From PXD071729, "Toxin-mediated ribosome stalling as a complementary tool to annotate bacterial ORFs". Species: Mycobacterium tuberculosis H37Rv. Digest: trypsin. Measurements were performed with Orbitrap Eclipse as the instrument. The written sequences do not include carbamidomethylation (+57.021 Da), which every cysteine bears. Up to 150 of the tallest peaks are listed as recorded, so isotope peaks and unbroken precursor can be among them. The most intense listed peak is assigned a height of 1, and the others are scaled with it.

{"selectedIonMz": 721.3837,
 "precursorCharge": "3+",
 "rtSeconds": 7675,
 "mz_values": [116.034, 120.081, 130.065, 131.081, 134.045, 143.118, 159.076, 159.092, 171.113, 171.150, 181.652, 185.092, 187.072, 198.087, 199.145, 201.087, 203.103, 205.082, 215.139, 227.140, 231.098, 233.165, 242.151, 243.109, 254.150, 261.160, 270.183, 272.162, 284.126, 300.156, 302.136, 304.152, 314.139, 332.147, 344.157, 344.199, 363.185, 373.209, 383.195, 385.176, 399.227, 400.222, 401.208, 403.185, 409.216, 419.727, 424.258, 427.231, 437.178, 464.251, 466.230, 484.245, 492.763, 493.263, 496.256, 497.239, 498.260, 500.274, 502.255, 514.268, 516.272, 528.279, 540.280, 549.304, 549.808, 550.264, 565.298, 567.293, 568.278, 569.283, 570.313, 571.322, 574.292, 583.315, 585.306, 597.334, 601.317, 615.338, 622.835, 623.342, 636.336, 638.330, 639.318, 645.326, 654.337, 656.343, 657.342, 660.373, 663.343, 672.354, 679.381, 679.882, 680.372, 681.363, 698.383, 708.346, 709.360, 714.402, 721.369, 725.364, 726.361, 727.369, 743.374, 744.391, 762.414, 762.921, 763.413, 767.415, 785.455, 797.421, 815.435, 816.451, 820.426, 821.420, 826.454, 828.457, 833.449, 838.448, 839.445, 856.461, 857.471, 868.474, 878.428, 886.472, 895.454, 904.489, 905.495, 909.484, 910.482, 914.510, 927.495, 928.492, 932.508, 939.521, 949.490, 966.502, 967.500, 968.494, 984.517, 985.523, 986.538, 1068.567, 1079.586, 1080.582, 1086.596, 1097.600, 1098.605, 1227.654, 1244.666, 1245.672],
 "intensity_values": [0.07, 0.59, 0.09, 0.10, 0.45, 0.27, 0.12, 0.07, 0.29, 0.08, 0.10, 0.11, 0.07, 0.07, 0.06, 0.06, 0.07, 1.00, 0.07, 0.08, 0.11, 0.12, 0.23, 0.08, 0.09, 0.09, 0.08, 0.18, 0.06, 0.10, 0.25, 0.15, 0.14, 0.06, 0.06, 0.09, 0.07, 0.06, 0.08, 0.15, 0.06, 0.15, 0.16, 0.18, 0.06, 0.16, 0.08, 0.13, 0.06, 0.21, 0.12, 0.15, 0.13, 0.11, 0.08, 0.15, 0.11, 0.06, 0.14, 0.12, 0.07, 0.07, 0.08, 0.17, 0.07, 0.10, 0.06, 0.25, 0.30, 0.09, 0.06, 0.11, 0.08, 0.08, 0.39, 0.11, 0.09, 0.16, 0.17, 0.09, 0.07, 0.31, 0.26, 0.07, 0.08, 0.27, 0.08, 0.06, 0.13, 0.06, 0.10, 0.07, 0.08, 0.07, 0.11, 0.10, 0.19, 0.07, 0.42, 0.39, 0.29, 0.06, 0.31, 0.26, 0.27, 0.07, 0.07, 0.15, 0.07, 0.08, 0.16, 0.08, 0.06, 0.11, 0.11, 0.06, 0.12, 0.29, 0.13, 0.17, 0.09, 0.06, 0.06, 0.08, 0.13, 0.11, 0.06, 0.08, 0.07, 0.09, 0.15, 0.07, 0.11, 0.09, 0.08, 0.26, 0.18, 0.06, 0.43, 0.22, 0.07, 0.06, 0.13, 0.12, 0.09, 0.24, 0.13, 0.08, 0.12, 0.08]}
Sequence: SALQNAASIAGLFLTTEAVVAD
Confidence: 99%
Mods: none
Monoisotopic mass: 2161.1267 Da
Cleavages seen: 15 of 21
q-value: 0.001
From protein: Chaperonin GroEL 2 (groEL2, P9WPE7)
Observed mass: 2161.129 Da
Order taken from the database: S1-A2, L14-V19
What each peak is: 134.05: y1+ | 205.08: y2+ | 304.15: y3+ | 159.08: b2+ | 272.16: b3+ | 400.22: b4+ | 514.27: b5+ | 585.31: b6+ | 656.34: b7+ | 743.37: b8+ | 856.46: b9+ | 927.50: b10+ | 984.52: b11+ | 1097.60: b12+ | 1244.67: b13+ | 116.03: y1-H2O+ | 187.07: y2-H2O+ | 254.15: b3-H2O+ | 383.20: b4-NH3+ | 496.26: b5-H2O+ | 497.24: b5-NH3+ | 567.29: b6-H2O+ | 568.28: b6-NH3+ | 638.33: b7-H2O+ | 639.32: b7-NH3+ | 725.36: b8-H2O+ | 838.45: b9-H2O+ | 909.48: b10-H2O+ | 966.50: b11-H2O+ | 1079.59: b12-H2O+ | 1227.65: b13-NH3+ | 131.08: a2+ | 828.46: a9+ | 143.12: internal GL-CO | 171.11: internal GL | 171.15: internal VV-CO | 185.09: internal TT-H2O | 199.15: internal VV | 201.09: internal EA | 203.10: internal TT | 215.14: internal LT | 231.10: internal TE | 233.17: internal LF-CO | 242.15: internal LQ | 243.11: internal QN | 261.16: internal LF | 270.18: internal AVV | 284.13: internal TEA-H2O | 300.16: internal EAV | 302.14: internal TEA | 332.15: internal TTE | 344.16: internal NAAS | 399.23: internal EAVV | 401.21: internal TEAV | 403.19: internal TTEA | 427.23: internal ALQN | 120.08: Imm-F | 569.28: b6-NH3+ isotope | 657.34: b7+ isotope | 726.36: b8-H2O+ isotope | 727.37: b8-H2O+ 2nd isotope | 839.45: b9-H2O+ isotope | 857.47: b9+ isotope | 910.48: b10-H2O+ isotope | 928.49: b10+ isotope | 967.50: b11-H2O+ isotope | 985.52: b11+ isotope | 1080.58: b12-H2O+ isotope | 1098.61: b12+ isotope | 1245.67: b13+ isotope